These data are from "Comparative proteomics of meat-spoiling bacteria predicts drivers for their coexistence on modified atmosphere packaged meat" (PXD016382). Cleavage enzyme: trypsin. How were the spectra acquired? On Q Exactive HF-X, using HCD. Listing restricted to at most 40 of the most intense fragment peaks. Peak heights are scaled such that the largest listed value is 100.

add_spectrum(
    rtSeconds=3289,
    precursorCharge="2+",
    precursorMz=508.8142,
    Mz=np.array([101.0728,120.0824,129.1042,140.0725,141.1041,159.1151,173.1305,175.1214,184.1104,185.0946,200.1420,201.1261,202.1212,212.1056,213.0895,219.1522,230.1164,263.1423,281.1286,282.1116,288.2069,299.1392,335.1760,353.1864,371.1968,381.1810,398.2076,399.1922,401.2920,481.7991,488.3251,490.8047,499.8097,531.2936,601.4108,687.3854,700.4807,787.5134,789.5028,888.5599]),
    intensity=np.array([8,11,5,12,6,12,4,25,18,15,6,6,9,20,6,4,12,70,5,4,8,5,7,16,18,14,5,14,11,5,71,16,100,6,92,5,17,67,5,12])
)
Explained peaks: a1 = 101.07, internal LS-CO = 173.13, y1 = 175.12, internal LS = 201.13, a2 = 202.12, b2-H2O = 212.11, b2-NH3 = 213.09, b2 = 230.12, y2 = 288.21, b3-H2O = 299.14, b4-H2O = 398.21, b4-NH3 = 399.19, y3 = 401.29, y4 = 488.33, p-H2O^2 = 499.81, y5 = 601.41, y6 = 700.48, y7 = 787.51, y8 = 888.56
Shortlist:
1. QTSVLSLLR: 0.99
Modified residues: none | Molecular formula: C44H81N13O14 | Calculated mass: 1015.6026 Da | Mass error: +11.1 ppm | Intensity explained: 66% | Backbone bonds with an ion: 8 of 8 | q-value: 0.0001 | Residues the ladder does not order: none